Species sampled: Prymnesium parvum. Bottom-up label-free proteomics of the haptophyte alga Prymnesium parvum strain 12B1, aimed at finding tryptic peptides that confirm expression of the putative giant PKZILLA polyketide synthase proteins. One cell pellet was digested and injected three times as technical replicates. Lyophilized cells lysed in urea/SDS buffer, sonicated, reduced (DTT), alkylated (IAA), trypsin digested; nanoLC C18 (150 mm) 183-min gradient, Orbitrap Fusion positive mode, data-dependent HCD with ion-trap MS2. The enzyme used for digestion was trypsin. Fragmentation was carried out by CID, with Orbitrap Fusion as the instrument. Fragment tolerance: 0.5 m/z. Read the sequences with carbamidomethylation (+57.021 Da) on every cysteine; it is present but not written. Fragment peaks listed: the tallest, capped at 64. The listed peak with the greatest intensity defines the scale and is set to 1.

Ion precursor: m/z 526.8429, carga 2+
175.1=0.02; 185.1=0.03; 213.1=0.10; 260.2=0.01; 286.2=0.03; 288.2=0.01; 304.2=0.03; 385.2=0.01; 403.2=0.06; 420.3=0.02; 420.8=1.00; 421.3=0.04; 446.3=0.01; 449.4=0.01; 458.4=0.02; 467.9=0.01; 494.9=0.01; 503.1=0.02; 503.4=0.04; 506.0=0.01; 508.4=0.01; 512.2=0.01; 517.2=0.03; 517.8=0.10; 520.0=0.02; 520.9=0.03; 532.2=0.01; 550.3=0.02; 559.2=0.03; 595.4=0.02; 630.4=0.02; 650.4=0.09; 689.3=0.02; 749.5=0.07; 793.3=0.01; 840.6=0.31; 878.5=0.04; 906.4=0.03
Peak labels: 175.1 [y1]; 185.1 [a2]; 213.1 [b2]; 420.8 [y8^2]; 517.8 [precursor-18^2]; 559.2 [y5]; 840.6 [y8]; 878.5 [b9]
Likeliest peptide: LVPLATGLLR [confident]
Mods: none; Protein match: Vacuolar protein sorting-associated protein 54 (AB1Y20_014539, A0AB34IB05); Order taken from the database: L1-V2, P3-A5, T6-L9